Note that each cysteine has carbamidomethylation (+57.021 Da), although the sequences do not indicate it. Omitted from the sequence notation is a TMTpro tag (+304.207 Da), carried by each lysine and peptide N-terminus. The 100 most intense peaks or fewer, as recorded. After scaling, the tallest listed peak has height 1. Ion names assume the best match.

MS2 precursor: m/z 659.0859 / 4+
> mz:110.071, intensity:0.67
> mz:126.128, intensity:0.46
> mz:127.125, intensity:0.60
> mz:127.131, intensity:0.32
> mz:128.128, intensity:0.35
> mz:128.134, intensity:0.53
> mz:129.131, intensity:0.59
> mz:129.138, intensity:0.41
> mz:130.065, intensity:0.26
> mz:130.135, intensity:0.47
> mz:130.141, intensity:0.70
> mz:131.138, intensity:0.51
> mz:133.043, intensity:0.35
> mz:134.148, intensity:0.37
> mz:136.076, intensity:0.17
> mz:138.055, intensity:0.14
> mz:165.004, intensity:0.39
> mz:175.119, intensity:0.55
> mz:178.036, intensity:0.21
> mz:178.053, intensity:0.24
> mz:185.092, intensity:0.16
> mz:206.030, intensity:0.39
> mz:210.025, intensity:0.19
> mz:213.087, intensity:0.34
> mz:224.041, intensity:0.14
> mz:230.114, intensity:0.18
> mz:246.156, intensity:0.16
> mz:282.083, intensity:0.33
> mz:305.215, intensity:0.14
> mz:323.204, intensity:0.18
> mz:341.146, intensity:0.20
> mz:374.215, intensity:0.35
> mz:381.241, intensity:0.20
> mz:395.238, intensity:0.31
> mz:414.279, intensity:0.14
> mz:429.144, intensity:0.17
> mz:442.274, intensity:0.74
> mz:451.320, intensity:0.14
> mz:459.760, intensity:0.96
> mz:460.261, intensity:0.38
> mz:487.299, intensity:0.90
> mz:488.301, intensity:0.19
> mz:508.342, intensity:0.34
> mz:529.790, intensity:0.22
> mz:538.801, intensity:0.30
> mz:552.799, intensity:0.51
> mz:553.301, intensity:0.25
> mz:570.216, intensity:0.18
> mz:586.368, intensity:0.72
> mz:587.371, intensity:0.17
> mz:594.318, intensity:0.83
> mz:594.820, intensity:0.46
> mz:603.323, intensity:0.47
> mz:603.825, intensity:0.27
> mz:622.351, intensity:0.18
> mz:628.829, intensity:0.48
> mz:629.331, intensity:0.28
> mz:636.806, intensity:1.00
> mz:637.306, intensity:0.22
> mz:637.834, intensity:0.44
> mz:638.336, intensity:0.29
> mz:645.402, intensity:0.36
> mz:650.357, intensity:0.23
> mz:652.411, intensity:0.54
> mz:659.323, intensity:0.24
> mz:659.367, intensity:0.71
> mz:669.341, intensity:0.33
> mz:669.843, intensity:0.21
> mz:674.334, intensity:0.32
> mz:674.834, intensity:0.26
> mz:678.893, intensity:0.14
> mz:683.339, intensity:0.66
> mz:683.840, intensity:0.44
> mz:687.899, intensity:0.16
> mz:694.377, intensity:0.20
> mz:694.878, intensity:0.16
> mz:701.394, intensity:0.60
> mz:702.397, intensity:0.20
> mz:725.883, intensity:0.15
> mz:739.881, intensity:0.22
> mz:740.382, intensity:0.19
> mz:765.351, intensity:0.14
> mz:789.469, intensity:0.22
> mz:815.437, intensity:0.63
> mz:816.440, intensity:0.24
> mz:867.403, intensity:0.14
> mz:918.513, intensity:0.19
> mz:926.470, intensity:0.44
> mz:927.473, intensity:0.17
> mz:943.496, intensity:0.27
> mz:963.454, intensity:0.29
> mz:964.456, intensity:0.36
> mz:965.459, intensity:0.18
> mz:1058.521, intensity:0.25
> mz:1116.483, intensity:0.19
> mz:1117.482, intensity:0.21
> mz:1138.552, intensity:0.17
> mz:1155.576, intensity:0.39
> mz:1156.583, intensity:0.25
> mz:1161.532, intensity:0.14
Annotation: 175.119 (y1 +R), 246.156 (y2 +A), 374.215 (y3 +Q), 487.299 (y4 +I), 586.368 (y5 +V), 701.394 (y6 +D), 815.437 (y7 +N), 943.496 (y8 +Q), 1058.521 (y9 +D), 1155.576 (y10 +P), 442.274 (b1 +H), 652.411 (b3 +PL), 789.469 (b4 +H), 395.238 (b4++), 918.513 (b5 +E), 459.760 (b5++), 552.799 (b6++ +W), 603.323 (b7++ +T), 683.339 (b8++ +C), 739.881 (b9++ +L), 926.470 (y8-NH3), 1138.552 (y10-NH3), 594.318 (b7-H2O++), 674.334 (b8-H2O++), 414.279 (a1), 185.092 (internal-PD-CO), 213.087 (internal-PD), 341.146 (internal-PDQ), 570.216 (internal-PDQND), 110.071 (immonium H), 133.043 (immonium C(cam)), 305.215 (intact tag), 126.128 (reporter ion), 127.125 (reporter ion), 127.131 (reporter ion), 128.128 (reporter ion), 128.134 (reporter ion), 129.131 (reporter ion), 129.138 (reporter ion), 130.135 (reporter ion), 130.141 (reporter ion), 131.138 (reporter ion), 134.148 (reporter ion), 460.261 (b5++ isotope), 488.301 (y4 isotope), 553.301 (b6++ isotope), 587.371 (y5 isotope), 594.820 (b7-H2O++ isotope), 603.825 (b7++ isotope), 674.834 (b8-H2O++ isotope), 683.840 (b8++ isotope), 702.397 (y6 isotope), 740.382 (b9++ isotope), 816.440 (y7 isotope), 927.473 (y8-NH3 isotope), 1156.583 (y10 isotope)
Candidate: HPLHEWTCLPDQNDVIQAR
Probability correct: 99%
Modified residues: only the fixed ones
Chemical formula: C109[13C]7H178N32[15N]2O34S
Monoisotopic mass: 2632.3141 Da
Precursor error: +0.2 ppm
Share of listed intensity explained: 66%
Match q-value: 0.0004
From protein: Nebulin (Neb, A0A571BF58)
Neutral mass: 2632.314 Da
Residues the ladder does not order: P2-L3

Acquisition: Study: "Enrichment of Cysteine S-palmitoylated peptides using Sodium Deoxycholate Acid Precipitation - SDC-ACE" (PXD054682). The study covers Acyrthosiphon pisum and Mus musculus. Sample details: material: tissue membrane protein fraction (pooled TMT mix of six tissues); tmt channels: kidney, heart, brain, liver, brown adipose tissue, white adipose tissue (2 replicates each), tissue mixture; extract: SDC-ACE enriched de-palmitoylated peptides; method: TMTpro labelling, high pH RP fractionation, Orbitrap Exploris 480, HCD; fraction: high pH fraction 04. Cleavage enzyme: trypsin. Fragmentation technique: HCD.